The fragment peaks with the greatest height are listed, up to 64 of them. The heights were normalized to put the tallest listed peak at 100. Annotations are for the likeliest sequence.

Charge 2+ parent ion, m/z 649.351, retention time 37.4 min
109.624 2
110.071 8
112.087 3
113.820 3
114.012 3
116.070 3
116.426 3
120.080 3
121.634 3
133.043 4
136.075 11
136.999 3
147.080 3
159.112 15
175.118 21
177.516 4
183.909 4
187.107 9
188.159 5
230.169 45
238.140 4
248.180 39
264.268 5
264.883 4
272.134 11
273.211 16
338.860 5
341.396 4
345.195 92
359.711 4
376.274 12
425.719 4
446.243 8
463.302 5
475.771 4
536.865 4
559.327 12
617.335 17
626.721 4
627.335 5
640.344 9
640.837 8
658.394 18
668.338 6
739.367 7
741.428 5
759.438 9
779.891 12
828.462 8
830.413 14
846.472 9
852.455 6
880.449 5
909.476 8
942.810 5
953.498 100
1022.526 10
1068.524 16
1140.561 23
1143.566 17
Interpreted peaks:
- 175.118: y1
- 739.367: y6
- 852.455: y7
- 953.498: y8
- 345.195: b1
- 446.243: b2
- 559.327: b3
- 658.394: b4
- 759.438: b5
- 846.472: b6
- 272.134: y2-NH3
- 741.428: b5-H2O
- 828.462: b6-H2O
- 640.344: p-H2O 2+
- 640.837: p-NH3 2+
- 112.087: R-NH3 immonium
- 136.075: Y immonium
- 230.169: tag ion
Candidate peptides:
1. [TMT6plex]-N[Deamidated]TIVTSYNR: confident
PTMs: a TMT 6/10/11-plex tag on the N-terminus and deamidation on N1 | Calculated monoisotopic mass: 1296.6877 Da | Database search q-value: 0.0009 | Protein: Aconitate hydratase, mitochondrial (ACO2, A0ABI8ADN6) | Residues: 473-481 | Organism: Felis catus | Precursor neutral mass: 1296.687 Da | Stretches of unproven order: Y7-N8

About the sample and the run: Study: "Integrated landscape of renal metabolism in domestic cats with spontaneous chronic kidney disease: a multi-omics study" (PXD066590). Sample: Felis catus. Recorded for this sample: material: kidney cortex. Digestion protease: trypsin. Note that the instrument was Orbitrap Fusion Lumos.